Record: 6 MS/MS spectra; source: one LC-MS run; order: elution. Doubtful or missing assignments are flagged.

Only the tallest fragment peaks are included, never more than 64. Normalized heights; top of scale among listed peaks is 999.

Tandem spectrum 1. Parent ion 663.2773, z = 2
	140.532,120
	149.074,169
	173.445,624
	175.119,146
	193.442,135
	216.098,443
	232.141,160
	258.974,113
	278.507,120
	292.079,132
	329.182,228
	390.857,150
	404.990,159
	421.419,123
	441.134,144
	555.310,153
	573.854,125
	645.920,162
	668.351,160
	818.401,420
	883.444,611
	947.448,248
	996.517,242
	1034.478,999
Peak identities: 175.119 -> y1, 232.141 -> y2, 818.401 -> y7, 947.448 -> y8, 1034.478 -> y9, 292.079 -> b2
Top candidate: MC(+57.02)SESEQLEGR 99%
Elemental formula: C50H84N16O22S2
Mass error: +1.0 ppm
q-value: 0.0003
Taxon: Mus musculus
Order taken from the database: M1-C2, S5-E9
Probable co-eluting peptide: SQLLGSAHEVQR (2+), giving 216.098 -> b2, 329.182 -> b3, 668.351 -> y5, 883.444 -> y8, 996.517 -> y9

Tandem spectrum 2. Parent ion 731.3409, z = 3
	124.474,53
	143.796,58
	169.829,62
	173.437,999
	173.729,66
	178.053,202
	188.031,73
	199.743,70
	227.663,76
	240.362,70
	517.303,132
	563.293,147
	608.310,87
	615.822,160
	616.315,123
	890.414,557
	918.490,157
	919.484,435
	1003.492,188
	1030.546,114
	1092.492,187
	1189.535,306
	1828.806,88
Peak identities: 1092.492 -> y9, 1189.535 -> y10, 890.414 -> b7, 1003.492 -> b8
Top candidate: RYEPQTDIPSDIETEQDR 60%

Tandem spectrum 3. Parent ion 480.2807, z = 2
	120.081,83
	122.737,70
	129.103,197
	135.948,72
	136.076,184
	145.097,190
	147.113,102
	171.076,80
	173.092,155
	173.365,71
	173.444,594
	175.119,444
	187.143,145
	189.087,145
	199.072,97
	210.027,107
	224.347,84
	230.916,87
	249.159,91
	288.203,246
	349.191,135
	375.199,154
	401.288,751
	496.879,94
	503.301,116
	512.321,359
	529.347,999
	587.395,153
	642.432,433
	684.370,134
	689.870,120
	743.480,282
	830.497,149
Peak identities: 175.119 -> y1, 288.203 -> y2, 401.288 -> y3, 529.347 -> y4, 642.432 -> y5, 743.480 -> y6, 512.321 -> y4-NH3, 199.072 -> b2-H2O, 189.087 -> a2
Top candidate: ESTLQLIR 99%
Elemental formula: C41H74N12O14
Mass error: +2.2 ppm
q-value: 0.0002
Taxon: Mus musculus
Order taken from the database: E1-S2

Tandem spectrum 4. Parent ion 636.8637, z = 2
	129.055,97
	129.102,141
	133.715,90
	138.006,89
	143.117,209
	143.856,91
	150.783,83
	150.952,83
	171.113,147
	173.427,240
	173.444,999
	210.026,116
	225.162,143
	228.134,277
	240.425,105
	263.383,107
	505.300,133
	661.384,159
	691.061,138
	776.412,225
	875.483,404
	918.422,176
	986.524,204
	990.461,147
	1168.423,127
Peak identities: 505.300 -> y5, 661.384 -> y7, 776.412 -> y8, 875.483 -> y9, 171.113 -> b2, 129.102 -> y1-H2O, 986.524 -> y10-NH3, 143.117 -> a2
Top candidate: AVVQVDGVSLSAK 90%
Elemental formula: C55H97N15O19
Mass error: +3.4 ppm
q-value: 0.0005
Taxon: Mus musculus
Order taken from the database: A1-V2, V3-Q4, G7-V8, S9-K13

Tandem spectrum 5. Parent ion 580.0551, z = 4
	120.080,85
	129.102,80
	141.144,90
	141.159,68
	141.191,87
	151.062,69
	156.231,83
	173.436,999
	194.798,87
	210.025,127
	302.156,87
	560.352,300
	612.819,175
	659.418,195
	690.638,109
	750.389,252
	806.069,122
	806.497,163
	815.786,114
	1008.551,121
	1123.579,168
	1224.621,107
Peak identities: 560.352 -> y5, 659.418 -> y6, 806.497 -> y7, 1008.551 -> y9, 1123.579 -> y10, 1224.621 -> y11, 612.819 -> y11++, 750.389 -> b7, 120.080 -> Imm-F
Top candidate: NLHNITGVLMTDSDFVSAVKR 90%
Elemental formula: C100H165N29O32S
Mass error: +0.7 ppm
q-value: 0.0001
Order taken from the database: N1-G7, V8-M10, S13-D14, S17-R21

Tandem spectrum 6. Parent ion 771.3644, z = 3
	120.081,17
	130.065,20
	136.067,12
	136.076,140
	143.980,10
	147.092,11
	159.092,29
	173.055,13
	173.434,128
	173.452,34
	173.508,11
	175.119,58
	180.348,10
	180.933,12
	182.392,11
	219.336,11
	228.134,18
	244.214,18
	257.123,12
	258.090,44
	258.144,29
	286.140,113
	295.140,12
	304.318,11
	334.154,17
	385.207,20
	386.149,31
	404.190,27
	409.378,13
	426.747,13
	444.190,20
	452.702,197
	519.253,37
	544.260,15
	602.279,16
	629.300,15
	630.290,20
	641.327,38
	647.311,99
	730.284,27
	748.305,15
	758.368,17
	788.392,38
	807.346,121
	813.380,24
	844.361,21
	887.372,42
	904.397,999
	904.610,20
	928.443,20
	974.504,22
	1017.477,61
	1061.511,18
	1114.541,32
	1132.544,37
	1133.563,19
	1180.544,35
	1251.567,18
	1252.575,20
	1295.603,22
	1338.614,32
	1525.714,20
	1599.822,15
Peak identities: 175.119 -> y1, 519.253 -> y4, 647.311 -> y5, 807.346 -> y6, 904.397 -> y7, 452.702 -> y7++, 1017.477 -> y8, 1180.544 -> y9, 1251.567 -> y10, 1338.614 -> y11, 173.055 -> b2, 286.140 -> b3, 385.207 -> b4, 641.327 -> b7, 788.392 -> b8, 1061.511 -> b10, 1132.544 -> b11, 1295.603 -> b12, 629.300 -> y5-H2O, 630.290 -> y5-NH3, 887.372 -> y7-NH3, 444.190 -> y7-NH3++, 1114.541 -> b11-H2O, 258.144 -> a3, 228.134 -> internal-VGA, 257.123 -> internal-GAQ, 258.090 -> internal-PC(+57.02), 334.154 -> internal-FW, 386.149 -> internal-PC(+57.02)Q, 730.284 -> internal-PC(+57.02)QTQD, 120.081 -> Imm-F, 136.076 -> Imm-Y, 159.092 -> Imm-W, 1252.575 -> y10 13C
Top candidate: DGLVGAQFWSAYIPC(+57.02)QTQDR 99%
Elemental formula: C102H150N28O32S
Mass error: +1.0 ppm
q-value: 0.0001
Taxon: Mus musculus
Order taken from the database: D1-G2, G5-Q7, T17-D19

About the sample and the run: The biological material was derived from Mus musculus. Sample conditions: material: testis lysate; treatment: SLX/SLXL1 antibody immunoprecipitation. Protein cleavage by trypsin. Method used for fragmentation: HCD.